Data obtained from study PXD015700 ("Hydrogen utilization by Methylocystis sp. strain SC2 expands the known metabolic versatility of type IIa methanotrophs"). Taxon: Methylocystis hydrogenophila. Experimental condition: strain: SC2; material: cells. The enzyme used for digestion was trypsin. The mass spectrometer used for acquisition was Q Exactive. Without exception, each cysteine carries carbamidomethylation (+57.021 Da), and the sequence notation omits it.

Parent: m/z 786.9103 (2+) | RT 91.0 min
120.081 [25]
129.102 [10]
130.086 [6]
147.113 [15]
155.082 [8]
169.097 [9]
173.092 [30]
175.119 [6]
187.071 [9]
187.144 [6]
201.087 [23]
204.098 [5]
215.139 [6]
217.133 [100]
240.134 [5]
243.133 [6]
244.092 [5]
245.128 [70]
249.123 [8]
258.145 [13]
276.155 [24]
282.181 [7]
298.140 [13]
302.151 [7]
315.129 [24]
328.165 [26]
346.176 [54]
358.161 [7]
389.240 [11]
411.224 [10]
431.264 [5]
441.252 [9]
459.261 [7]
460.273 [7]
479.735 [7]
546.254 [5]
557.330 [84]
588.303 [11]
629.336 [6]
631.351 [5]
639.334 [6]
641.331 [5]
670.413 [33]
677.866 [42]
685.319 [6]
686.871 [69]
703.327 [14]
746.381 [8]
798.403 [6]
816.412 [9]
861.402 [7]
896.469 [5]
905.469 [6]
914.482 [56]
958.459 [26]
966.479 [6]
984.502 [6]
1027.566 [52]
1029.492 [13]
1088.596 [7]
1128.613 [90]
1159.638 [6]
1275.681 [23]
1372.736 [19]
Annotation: 147.113 y1 +K; 276.155 y2 +E; 389.240 y3 +I; 460.273 y4 +A; 557.330 y5 +P; 670.413 y6 +L; 914.482 y8 +ED; 1027.566 y9 +L; 1128.613 y10 +T; 1275.681 y11 +F; 1372.736 y12 +P; 686.871 y12++; 201.087 b2 +AE; 298.140 b3 +P; 546.254 b5 +FT; 129.102 y1-H2O; 130.086 y1-NH3; 258.145 y2-H2O; 896.469 y8-H2O; 629.336 y11-H2O++; 677.866 y12-H2O++; 641.331 b6-H2O; 173.092 a2; 169.097 int. PA; 187.144 int. TL-CO; 215.139 int. TL; 217.133 int. PF-CO; 243.133 int. LE; 245.128 int. PF; 249.123 int. FT; 282.181 int. LPA; 328.165 int. PFT-H2O; 346.176 int. PFT; 358.161 int. LED; 411.224 int. PAIE; 459.261 int. PFTL; 588.303 int. PFTLE; 703.327 int. PFTLED; 120.081 imm(F)
Proposed sequence: AEPFTLEDLPAIEK (prob. 99%)
PTMs: none | Chemical formula: C72H113N15O24 | Protein match: Threonine--tRNA ligase (thrS, A0ABX6EMX5) | Position in protein: 109-122 | Observed mass: 1571.806 Da | Residues whose order the peaks leave open: A1-E2, E7-D8
Likely co-fragmented peptide: ADQIFLDLEDAVAPDDKEQAR/3 at m/z 787.05, with 175.119 y1; 187.071 b2; 315.129 b3; 631.351 y5; 746.381 y6; 861.402 y7; 958.459 y8; 1029.492 y9